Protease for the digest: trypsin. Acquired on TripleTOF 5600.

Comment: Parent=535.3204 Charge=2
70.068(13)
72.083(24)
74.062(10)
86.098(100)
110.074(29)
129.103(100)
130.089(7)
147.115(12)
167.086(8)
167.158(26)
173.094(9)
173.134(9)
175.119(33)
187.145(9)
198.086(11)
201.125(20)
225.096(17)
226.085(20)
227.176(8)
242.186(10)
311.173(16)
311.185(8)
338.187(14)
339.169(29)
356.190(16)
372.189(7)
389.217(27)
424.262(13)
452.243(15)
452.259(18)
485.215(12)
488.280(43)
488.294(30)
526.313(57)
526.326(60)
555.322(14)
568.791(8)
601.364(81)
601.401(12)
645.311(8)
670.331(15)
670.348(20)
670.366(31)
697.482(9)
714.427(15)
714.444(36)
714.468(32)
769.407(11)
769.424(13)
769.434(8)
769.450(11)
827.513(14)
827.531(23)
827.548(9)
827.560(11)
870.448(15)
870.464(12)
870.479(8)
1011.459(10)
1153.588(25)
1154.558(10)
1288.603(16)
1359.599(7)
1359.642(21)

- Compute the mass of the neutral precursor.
  A neutral mass of 1068.626 Da follows from (m/z − 1.00728) × 2.

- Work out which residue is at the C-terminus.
  Arginine (R).

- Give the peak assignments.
  m/z 175.119: y1 +R
m/z 389.217: y3 +VD
m/z 488.280: y4 +V
m/z 601.364: y5 +L
m/z 714.444: y6 +L
m/z 827.531: y7 +L
m/z 356.190: b3 +QNL
m/z 372.189: y3-NH3
m/z 225.096: b2-H2O
m/z 226.085: b2-NH3
m/z 338.187: b3-H2O
m/z 339.169: b3-NH3
m/z 452.243: b4-NH3
m/z 526.313: precursor-H2O 2+
m/z 227.176: int. LL
m/z 72.083: immonium V
m/z 86.098: immonium L/I

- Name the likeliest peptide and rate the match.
  QNLLLVVDR [0.99]

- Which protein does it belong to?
  Large ribosomal subunit protein uL4 (rplD, A0ABM9GSW8), residues 150 to 158.

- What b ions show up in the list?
  b3.